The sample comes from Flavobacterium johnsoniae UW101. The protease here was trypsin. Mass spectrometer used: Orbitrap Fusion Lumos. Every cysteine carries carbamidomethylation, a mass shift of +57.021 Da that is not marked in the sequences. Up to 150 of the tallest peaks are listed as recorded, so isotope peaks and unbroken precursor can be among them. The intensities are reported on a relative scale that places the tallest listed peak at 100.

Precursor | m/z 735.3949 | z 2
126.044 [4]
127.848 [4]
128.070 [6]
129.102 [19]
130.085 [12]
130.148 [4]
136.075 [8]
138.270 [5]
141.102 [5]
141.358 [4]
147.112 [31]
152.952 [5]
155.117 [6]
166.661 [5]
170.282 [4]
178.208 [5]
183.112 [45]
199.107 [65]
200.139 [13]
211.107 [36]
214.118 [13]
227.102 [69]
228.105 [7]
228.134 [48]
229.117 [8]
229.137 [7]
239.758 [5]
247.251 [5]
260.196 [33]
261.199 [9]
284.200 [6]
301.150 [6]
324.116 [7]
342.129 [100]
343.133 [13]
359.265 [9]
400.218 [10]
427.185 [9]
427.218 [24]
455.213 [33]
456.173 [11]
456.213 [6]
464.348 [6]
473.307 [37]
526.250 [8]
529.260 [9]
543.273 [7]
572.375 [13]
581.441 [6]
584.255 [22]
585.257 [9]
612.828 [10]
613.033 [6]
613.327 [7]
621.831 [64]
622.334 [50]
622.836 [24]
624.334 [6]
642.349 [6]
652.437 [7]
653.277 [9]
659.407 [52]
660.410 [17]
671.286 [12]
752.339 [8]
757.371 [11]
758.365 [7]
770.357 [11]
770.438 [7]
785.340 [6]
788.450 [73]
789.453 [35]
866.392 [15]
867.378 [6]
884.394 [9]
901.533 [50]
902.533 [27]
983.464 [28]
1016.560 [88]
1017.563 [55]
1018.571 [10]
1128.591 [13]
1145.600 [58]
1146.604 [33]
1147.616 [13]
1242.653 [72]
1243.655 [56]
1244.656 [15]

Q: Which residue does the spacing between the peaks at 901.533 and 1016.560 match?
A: Observed difference: 115.027. Matching residue: aspartate (D). Residue mass: 115.027.

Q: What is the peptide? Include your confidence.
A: {"INPEDIESVNVLK": "very strong"}

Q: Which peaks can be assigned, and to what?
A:
  147.112 y1+
  260.196 y2+
  359.265 y3+
  473.307 y4+
  572.375 y5+
  659.407 y6+
  788.450 y7+
  901.533 y8+
  1016.560 y9+
  1145.600 y10+
  1242.653 y11+
  621.831 y11++
  228.134 b2+
  129.102 y1-H2O+
  130.085 y1-NH3+
  770.438 y7-H2O+
  612.828 y11-H2O++
  211.107 b2-NH3+
  200.139 a2+
  199.107 PE-CO internal
  214.118 VN internal
  227.102 PE internal
  229.117 DI internal
  301.150 SVN internal
  324.116 PED-H2O internal
  342.129 PED internal
  400.218 SVNV internal
  455.213 PEDI internal
  456.173 NPED internal
  584.255 PEDIE internal
  671.286 PEDIES internal
  228.105 PE internal M+1
  229.137 b2+ M+1
  261.199 y2+ M+1
  343.133 PED internal M+1
  456.213 PEDI internal M+1
  585.257 PEDIE internal M+1
  613.327 y11-H2O++ M+1
  622.334 y11++ M+1
  622.836 y11++ M+2
  660.410 y6+ M+1
  789.453 y7+ M+1
  902.533 y8+ M+1
  1017.563 y9+ M+1
  1018.571 y9+ M+2
  1146.604 y10+ M+1
  1147.616 y10+ M+2
  1243.655 y11+ M+1
  1244.656 y11+ M+2

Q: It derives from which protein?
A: SusC-like TonB-dependent receptor (Fjoh_0403, A5FMY7), residues 217 to 229.

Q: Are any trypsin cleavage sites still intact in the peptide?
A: Count: 0.

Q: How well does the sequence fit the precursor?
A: Using the theoretical m/z of 735.3959, one obtains an error of -1.4 ppm.